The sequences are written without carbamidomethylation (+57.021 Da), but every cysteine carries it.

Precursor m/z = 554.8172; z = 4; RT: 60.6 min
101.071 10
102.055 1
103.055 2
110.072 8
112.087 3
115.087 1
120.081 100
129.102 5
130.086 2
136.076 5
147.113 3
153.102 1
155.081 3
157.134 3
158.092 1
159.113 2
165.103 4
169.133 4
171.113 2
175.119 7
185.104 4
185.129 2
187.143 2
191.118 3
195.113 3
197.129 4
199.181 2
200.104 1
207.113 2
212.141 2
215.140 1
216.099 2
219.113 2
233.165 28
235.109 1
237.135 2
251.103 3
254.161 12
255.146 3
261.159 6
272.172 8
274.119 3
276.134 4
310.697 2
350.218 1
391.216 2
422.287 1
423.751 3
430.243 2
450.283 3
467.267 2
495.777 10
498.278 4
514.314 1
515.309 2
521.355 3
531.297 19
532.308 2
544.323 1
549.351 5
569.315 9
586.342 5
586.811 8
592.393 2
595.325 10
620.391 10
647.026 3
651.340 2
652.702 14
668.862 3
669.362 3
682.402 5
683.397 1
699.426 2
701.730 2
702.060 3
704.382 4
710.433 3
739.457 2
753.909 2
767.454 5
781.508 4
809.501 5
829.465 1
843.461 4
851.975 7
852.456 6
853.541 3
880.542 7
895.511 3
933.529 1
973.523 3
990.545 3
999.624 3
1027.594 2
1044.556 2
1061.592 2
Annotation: y1+ +R 175.119; y2+ +P 272.172; y4+ +SR 515.309; y5+ +A 586.342; y6+ +L 699.426; y6++ 350.218; y7++ +F 423.751; y8+ +S 933.529; y8++ 467.267; y9+ +G 990.545; y9++ 495.777; y10+ +A 1061.592; y10++ 531.297; y11++ +Q 595.325; y12++ +F 668.862; y13++ +A 704.382; y14++ +V 753.909; y16++ +PV 851.975; y18+++ +PR 652.702; y19+++ +F 701.730; b2+ +LF 261.159; b4+ +PR 514.314; b6+ +PV 710.433; b7+ +V 809.501; b8+ +A 880.542; y1-NH3+ 158.092; y2-H2O+ 254.161; y2-NH3+ 255.146; y4-NH3+ 498.278; y5-NH3+ 569.315; y6-NH3+ 682.402; y7-NH3+ 829.465; y9-NH3+ 973.523; y10-NH3+ 1044.556; y11-NH3++ 586.811; y16-NH3++ 843.461; a2+ 233.165; a7+ 781.508; int. LA-CO 157.134; int. PV-CO 169.133; int. VA 171.113; int. LA 185.129; int. AF-CO 191.118; int. PV 197.129; int. QA 200.104; int. SF-CO 207.113; int. AGS 216.099; int. AF 219.113; int. SF 235.109; int. FQ 276.134; int. PRPV 450.283; int. PRPVV 549.351; int. PRPVVA 620.391; Imm-Q 101.071; Imm-R-NH3 112.087; Imm-F 120.081; y12++ iso1 669.362; y19+++ iso1 702.060
Candidate peptides:
- LFPRPVVAFQAGSFLASRPR [0.99]
Chemical formula: C104H162N30O24; Error: +0.8 ppm; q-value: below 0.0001; Precursor neutral mass: 2215.240 Da

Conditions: The sample was obtained from Mus musculus. Digested with trypsin. The instrument in this experiment was Q Exactive.